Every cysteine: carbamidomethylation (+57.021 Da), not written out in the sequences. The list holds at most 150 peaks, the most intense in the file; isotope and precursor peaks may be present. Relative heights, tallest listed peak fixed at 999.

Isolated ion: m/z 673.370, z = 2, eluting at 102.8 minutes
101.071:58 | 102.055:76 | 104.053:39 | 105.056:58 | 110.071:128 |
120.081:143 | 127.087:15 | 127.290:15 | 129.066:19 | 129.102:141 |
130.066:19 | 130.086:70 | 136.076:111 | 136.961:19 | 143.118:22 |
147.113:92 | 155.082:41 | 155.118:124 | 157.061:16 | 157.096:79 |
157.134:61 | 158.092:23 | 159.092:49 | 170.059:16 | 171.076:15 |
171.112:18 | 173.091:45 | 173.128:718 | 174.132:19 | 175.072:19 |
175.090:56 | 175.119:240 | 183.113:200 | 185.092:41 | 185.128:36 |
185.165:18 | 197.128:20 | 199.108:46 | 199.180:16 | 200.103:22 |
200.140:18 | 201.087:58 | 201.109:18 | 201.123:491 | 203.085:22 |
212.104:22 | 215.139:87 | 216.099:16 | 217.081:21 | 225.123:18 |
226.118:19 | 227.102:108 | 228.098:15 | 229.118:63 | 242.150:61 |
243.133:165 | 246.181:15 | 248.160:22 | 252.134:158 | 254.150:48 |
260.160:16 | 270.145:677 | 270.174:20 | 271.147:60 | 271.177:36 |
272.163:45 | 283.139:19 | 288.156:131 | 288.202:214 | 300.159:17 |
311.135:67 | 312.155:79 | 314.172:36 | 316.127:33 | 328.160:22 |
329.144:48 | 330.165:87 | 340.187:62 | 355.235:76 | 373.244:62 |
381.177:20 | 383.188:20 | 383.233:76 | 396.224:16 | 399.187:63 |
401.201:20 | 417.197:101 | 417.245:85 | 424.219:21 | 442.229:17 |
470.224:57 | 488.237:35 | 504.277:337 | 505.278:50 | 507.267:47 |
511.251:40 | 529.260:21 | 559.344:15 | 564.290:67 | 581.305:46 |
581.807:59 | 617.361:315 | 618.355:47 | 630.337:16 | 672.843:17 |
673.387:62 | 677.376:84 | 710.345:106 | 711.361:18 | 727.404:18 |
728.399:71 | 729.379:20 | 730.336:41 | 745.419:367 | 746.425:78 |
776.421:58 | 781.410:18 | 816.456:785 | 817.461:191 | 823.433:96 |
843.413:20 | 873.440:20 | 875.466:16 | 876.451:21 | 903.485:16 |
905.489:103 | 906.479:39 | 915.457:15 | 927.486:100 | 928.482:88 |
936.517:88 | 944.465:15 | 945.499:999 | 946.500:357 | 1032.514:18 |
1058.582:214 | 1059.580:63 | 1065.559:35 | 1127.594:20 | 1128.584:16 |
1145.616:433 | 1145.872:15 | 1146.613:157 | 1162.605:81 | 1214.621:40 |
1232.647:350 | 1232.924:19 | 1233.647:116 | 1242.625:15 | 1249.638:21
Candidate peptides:
  KTLEEQISEIR (prob. 0.90)
Mods: none; Formula: C57H100N16O21; Calculated monoisotopic mass: 1344.7249 Da; Explained intensity: 15%; Protein: CDK5 regulatory subunit-associated protein 2 (CDK5RAP2, Q96SN8); Position in protein: 606-616; Observed mass: 1344.725 Da; Order not shown by the fragments: K1-E5
Peak annotations: 101.07 is Q immonium, 102.06 is E immonium, 158.09 is y1-NH3, 175.12 is y1, 271.18 is y2-NH3, 288.20 is y2, 417.25 is y3, 504.28 is y4, 505.28 is y4 isotope, 617.36 is y5, 711.36 is b6-H2O, 727.40 is y6-H2O, 728.40 is y6-NH3, 729.38 is b6, 745.42 is y6, 746.43 is y6 isotope

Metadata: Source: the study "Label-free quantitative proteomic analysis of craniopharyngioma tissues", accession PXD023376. The sample was obtained from Homo sapiens. Conditions of this sample: material: tumor tissue; clinical group: adamantinomatous craniopharyngioma. Protease: trypsin. Instrument: Q Exactive Plus; fragmentation: HCD.